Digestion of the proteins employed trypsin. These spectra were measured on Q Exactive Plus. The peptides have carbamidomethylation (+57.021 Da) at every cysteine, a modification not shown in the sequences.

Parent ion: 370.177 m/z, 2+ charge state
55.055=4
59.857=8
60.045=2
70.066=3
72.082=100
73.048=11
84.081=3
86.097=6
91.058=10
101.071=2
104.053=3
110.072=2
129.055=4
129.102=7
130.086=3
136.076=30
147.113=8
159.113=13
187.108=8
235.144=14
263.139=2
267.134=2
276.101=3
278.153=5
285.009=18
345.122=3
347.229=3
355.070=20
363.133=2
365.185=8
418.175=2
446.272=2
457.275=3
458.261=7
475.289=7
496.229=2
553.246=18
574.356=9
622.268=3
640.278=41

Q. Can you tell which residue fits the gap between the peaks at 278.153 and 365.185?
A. The spacing of 87.032 matches serine (S), whose residue mass is 87.032.

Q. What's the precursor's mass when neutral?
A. Result 738.339 Da; calc: (m/z − 1.00728) × 2.

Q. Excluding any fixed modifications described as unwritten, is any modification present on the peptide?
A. No, there is none to report.

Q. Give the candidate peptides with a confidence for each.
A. VSGMSMK
Confidence: secure, 99%
Lower-ranked matches: n/a

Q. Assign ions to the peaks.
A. 60.045 = immonium S; 72.082 = immonium V; 84.081 = immonium K-NH3; 104.053 = immonium M; 129.102 = y1-H2O+; 130.086 = y1-NH3+; 147.113 = y1+; 159.113 = a2+; 187.108 = b2+; 276.101 = SGM internal; 278.153 = y2+; 363.133 = SGMS internal; 365.185 = y3+; 496.229 = y4+; 553.246 = y5+; 622.268 = y6-H2O+; 640.278 = y6+

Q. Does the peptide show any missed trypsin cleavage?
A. Count: 0.

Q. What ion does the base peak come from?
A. The peak at m/z 72.082 comes from immonium V, that is, the immonium ion of valine.

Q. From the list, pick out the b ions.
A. b2.